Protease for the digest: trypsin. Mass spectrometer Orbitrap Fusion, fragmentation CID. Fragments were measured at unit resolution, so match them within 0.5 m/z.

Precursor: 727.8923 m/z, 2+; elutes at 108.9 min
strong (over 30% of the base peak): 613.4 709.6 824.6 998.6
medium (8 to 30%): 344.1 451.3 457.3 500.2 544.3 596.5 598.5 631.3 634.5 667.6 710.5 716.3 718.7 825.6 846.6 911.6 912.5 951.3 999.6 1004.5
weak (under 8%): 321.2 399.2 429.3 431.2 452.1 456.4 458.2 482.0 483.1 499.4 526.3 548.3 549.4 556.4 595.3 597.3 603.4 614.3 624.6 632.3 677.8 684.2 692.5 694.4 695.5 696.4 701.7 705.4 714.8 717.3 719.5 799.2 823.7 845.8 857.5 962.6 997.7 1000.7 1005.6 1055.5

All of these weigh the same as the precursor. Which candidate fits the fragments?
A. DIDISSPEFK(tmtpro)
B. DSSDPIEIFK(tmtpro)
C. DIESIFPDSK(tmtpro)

A, that is, DIDISSPEFK(tmtpro). Compare the matched b and y ions: 15 for A, 5 for B and 5 for C.

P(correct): 0.99
Ions assigned:
451.3  y1+ +K(tmtpro)
598.5  y2+ +F
824.6  y4+ +PE
911.6  y5+ +S
456.4  y5++
998.6  y6+ +S
556.4  y7++ +I
344.1  b3+ +DID
457.3  b4+ +I
544.3  b5+ +S
631.3  b6+ +S
857.5  b8+ +PE
1004.5  b9+ +F
526.3  b5-H2O+
429.3  a4+
718.7  precursor-H2O++
452.1  y1+ 13C
458.2  b4+ 13C
632.3  b6+ 13C
825.6  y4+ 13C
912.5  y5+ 13C
999.6  y6+ 13C
1005.6  b9+ 13C